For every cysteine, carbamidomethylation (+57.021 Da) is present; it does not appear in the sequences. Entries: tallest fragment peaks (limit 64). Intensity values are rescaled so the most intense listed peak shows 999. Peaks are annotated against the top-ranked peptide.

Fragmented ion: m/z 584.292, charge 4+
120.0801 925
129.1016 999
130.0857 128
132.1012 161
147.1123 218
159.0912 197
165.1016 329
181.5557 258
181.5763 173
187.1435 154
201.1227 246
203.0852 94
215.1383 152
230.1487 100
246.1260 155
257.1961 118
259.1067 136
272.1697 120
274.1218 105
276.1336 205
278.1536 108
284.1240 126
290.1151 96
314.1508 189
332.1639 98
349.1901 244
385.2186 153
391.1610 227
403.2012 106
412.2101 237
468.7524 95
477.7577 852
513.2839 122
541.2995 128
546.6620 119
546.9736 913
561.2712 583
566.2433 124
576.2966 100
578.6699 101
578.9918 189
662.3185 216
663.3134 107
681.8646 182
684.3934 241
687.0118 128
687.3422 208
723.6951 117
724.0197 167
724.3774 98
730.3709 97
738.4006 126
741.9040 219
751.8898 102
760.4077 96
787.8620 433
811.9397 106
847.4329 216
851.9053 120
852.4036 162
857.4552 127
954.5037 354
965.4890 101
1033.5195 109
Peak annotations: y1 +K (147.1123), y2 +M (278.1536), y3 +A (349.1901), y5 +PD (561.2712), y6 +T (662.3185), y8 +GK (847.4329), y9 +W (1033.5195), y14^2 (787.8620), y15^2 +K (851.9053), y18^3 +DIK (687.0118), b2 +FQ (276.1336), b3 +D (391.1610), y1-H2O (129.1016), y1-NH3 (130.0857), y3-NH3 (332.1639), b2-NH3 (259.1067), internal PDA (284.1240), imm. F (120.0801), imm. W (159.0912), y18^3+i (687.3422), y15^2+i (852.4036)
ID: FQDIKKPAEDEWGKTPDAMK [99%]
Mods: none | Calculated monoisotopic mass: 2333.1362 Da | Cleavages seen: 11 of 19 | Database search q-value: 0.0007 | From protein: Ferritin light chain (FTL, P02792) | Location: 79-98

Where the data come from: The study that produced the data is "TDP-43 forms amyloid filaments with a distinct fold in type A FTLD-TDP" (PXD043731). Species sampled: Homo sapiens. Protein cleavage by chymotrypsin. The mass spectrometer used was Orbitrap Eclipse, with HCD as the fragmentation method.